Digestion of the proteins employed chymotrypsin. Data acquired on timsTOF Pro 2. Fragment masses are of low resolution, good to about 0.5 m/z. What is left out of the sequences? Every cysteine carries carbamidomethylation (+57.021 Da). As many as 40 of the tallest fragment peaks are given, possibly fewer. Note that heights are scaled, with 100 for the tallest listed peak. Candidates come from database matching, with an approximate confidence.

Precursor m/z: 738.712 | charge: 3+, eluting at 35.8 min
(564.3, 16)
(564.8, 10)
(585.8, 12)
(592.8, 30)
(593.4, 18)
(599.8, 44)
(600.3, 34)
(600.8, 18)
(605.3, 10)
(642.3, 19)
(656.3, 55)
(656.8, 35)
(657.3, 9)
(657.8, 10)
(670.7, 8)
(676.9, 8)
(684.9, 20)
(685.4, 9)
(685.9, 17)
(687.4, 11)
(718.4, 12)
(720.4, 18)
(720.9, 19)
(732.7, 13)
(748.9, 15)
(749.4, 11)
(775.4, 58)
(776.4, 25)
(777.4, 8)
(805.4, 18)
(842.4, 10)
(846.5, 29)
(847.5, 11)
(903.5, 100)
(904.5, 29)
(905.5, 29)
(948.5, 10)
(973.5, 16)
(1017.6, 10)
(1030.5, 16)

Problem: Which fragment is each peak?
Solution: 605.3 (y5) | 718.4 (y6) | 775.4 (y7) | 846.5 (y8) | 903.5 (y9) | 592.8 (y12²⁺) | 842.4 (b8) | 973.5 (b9) | 1030.5 (b10) | 564.3 (b11²⁺) | 599.8 (b12²⁺) | 684.9 (b14²⁺) | 720.4 (b15²⁺) | 748.9 (b16²⁺) | 805.4 (b17²⁺) | 948.5 (b19²⁺) | 656.3 (b13²⁺ or b6-H2O) | 732.7 (precursor-H2O³⁺) | 776.4 (y7 isotope) | 847.5 (y8 isotope) | 904.5 (y9 isotope)

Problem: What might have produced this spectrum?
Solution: SLERMGPAMGPALGAGIERMGL
Estimated confidence: 99%

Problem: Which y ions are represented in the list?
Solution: y5, y6, y7, y8, y9 and y12.

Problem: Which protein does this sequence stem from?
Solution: Heterogeneous nuclear ribonucleoprotein M (HNRNPM, P52272), residues 588 to 609.

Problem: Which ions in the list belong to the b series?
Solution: b8, b9, b10, b11, b12, b14, b15, b16, b17 and b19.

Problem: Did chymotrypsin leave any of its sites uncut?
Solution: 2, located after L2 and L13.